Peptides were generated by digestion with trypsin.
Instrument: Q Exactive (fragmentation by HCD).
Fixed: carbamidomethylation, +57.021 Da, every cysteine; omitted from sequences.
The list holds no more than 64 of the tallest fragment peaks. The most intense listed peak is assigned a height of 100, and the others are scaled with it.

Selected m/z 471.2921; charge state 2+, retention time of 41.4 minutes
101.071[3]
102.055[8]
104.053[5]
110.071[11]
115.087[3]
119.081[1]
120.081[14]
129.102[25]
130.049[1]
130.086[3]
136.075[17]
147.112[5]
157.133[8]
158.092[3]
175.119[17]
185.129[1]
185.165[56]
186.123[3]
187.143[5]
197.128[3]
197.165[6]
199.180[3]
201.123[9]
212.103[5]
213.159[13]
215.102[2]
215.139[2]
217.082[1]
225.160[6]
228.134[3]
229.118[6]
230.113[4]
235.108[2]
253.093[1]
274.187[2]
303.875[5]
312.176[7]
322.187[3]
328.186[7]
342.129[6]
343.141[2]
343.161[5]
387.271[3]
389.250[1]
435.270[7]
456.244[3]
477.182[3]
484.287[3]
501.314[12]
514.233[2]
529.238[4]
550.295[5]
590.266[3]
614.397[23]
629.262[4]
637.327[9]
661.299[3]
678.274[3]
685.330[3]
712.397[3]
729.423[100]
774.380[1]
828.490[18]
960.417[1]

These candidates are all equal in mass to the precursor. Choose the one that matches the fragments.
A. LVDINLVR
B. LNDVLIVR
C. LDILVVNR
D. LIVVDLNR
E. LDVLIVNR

A, which is LVDINLVR. Matched b and y ion counts: 9 for A, 6 for B, 3 for C, 2 for D and 6 for E.

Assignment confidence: confident
Annotation: y1 (175.119) | y2 (274.187) | y3 (387.271) | y4 (501.314) | y5 (614.397) | y6 (729.423) | y7 (828.490) | b2 (213.159) | b3 (328.186) | y1-17 (158.092) | y4-17 (484.287) | y6-17 (712.397) | a2 (185.165) | internal DI-28 (201.123) | internal VD (215.102) | internal IN (228.134) | internal DI (229.118) | internal DIN (343.161) | internal DINL (456.244)